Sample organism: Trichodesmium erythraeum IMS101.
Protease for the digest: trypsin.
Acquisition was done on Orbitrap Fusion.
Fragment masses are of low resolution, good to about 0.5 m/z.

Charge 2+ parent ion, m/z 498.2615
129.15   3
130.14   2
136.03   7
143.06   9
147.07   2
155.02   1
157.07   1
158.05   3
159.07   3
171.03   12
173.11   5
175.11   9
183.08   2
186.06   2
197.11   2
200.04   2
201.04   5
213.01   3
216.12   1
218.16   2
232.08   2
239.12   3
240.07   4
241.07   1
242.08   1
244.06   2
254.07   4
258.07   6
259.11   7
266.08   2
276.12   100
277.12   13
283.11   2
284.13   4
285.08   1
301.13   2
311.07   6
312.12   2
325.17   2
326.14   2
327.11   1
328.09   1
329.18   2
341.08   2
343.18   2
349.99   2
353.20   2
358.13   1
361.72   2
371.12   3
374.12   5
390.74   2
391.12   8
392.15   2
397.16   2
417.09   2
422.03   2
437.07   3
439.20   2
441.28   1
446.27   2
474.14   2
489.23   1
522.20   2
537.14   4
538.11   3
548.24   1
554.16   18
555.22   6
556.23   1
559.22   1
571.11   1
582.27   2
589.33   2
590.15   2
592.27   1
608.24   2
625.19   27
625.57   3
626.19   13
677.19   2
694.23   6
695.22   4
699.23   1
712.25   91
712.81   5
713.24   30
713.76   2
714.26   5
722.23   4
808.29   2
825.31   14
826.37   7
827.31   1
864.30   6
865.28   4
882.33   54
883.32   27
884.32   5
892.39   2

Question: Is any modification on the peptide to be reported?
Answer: No.

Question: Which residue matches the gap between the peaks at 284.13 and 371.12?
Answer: Subtraction gives 86.99, which matches the residue mass of serine (S) (87.03).

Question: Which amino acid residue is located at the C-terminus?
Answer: Arginine (R)

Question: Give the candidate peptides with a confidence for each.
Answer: {"LGLSAYDTR": "near certain"}

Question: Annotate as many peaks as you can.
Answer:
136.03 → immonium Y
143.06 → a2
158.05 → y1-NH3
171.03 → b2
175.11 → y1
258.07 → y2-H2O
259.11 → y2-NH3
276.12 → y2
284.13 → b3
371.12 → b4
374.12 → y3-NH3
391.12 → y3
392.15 → y3 iso1
537.14 → y4-NH3
554.16 → y4
555.22 → y4 iso1
625.19 → y5
694.23 → y6-H2O
712.25 → y6
808.29 → y7-NH3
825.31 → y7
826.37 → y7 iso1
864.30 → y8-H2O
882.33 → y8
883.32 → y8 iso1

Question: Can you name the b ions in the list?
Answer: b2, b3 and b4.

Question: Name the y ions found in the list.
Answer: y1, y2, y3, y4, y5, y6, y7 and y8.

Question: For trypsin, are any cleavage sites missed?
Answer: No.

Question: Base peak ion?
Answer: For m/z 276.12, the assignment is y2: the last 2 residues (TR), charge 1+.